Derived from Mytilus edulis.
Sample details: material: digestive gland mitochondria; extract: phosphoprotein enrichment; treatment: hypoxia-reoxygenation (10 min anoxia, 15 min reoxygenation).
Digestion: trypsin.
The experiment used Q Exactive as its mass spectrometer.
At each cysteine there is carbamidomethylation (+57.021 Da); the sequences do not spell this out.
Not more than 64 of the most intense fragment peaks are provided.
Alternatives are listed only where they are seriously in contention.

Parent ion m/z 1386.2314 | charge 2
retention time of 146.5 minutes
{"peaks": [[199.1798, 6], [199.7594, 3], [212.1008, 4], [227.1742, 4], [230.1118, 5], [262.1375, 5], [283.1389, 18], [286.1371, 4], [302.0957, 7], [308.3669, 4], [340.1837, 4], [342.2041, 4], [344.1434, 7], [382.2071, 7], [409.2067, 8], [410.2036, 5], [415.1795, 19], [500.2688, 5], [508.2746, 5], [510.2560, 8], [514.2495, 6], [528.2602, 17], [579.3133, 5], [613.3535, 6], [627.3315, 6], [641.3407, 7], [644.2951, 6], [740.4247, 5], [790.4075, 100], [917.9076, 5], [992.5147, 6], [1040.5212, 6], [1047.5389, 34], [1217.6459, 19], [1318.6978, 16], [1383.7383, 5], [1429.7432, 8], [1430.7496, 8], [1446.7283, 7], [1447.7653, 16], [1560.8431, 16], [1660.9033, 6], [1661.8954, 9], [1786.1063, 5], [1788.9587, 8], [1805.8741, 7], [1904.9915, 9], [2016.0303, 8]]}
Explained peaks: y2 +DK at 262.14 | y3 +F at 409.21 | y4 +V at 508.27 | y5 +A at 579.31 | y7 +PN at 790.41 | y10 +GSL at 1047.54 | y12 +GI at 1217.65 | y13 +T at 1318.70 | y16 +TIQ at 1660.90 | y18 +GA at 1788.96 | b2 +LI at 227.17 | b5 +ADD at 528.26 | b6 +L at 641.34 | b7 +V at 740.42 | b10 +QDG at 1040.52 | y14-17 at 1429.74 | b5-18 at 510.26 | a2 at 199.18 | a5 at 500.27 | a6 at 613.35 | internal PN at 212.10 | internal QT at 230.11 | internal PNA at 283.14 | internal ADD at 302.10 | internal DDL at 344.14 | internal PNAV at 382.21 | internal IADD at 415.18 | y14-17+i at 1430.75 | y16+i at 1661.90
Call: LIADDLVQDGATIQTGIGSLPNAVFDK 99%
Calculated monoisotopic mass: 2770.4389 Da; Error: +3.4 ppm; Explained intensity: 74%; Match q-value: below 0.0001; Order not shown by the fragments: A3-D5, Q8-D9, T12-Q14, G16-I17, G18-L20, P21-N22, D26-K27